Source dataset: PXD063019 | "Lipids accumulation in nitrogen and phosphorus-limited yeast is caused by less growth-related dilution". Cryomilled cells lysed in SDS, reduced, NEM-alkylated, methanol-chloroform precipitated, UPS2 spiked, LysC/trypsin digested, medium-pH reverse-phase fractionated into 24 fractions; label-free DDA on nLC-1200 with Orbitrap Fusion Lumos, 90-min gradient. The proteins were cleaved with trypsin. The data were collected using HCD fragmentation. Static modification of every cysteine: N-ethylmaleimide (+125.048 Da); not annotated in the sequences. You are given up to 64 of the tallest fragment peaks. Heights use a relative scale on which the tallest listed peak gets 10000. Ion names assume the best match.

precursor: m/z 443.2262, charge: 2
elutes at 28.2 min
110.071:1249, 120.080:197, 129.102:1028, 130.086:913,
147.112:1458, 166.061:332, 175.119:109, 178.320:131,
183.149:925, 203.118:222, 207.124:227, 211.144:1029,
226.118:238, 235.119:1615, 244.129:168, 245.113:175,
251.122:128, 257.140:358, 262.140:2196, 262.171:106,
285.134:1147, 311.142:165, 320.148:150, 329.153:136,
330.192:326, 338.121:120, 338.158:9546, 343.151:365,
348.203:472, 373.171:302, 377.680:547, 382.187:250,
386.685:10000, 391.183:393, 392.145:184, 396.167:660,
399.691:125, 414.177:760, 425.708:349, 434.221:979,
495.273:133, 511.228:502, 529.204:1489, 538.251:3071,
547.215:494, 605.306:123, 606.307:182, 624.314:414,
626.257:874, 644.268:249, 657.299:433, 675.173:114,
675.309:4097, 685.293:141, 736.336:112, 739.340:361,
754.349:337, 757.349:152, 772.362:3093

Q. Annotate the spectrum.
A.
mz,ion
386.69,y6 2+
338.16,y5 2+
675.31,y5
772.36,y6
538.25,y4
262.14,y2
235.12,int PH
529.20,int HFED
147.11,y1
110.07,imm H
285.13,int HF
211.14,b2
129.10,y1-H2O
434.22,p-H2O 2+
183.15,a2
130.09,y1-NH3
626.26,int PHFED
414.18,int HFE
396.17,int HFE-H2O
377.68,y6-H2O 2+
511.23,int PHFE
348.20,b3
657.30,y5-H2O
624.31,b5
391.18,y3
739.34,b6
257.14,int HF-CO
754.35,y6-H2O
330.19,b3-H2O
373.17,y3-H2O
382.19,int PHF
207.12,int PH-CO
120.08,imm F
392.15,int FED
606.31,b5-H2O
245.11,y2-NH3
244.13,y2-H2O
329.15,y5-H2O 2+
495.27,b4

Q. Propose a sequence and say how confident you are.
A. LPHFEDK
Confidence in the match: 0.99

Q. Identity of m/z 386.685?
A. m/z 386.685 corresponds to y6 2+, i.e. the last 6 residues (PHFEDK), charge 2+.

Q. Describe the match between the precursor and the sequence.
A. theoretical_mz=443.2269; error=-1.5 ppm.

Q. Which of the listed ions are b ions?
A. b2, b3, b4, b5 and b6.

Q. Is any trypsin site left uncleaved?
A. None were missed.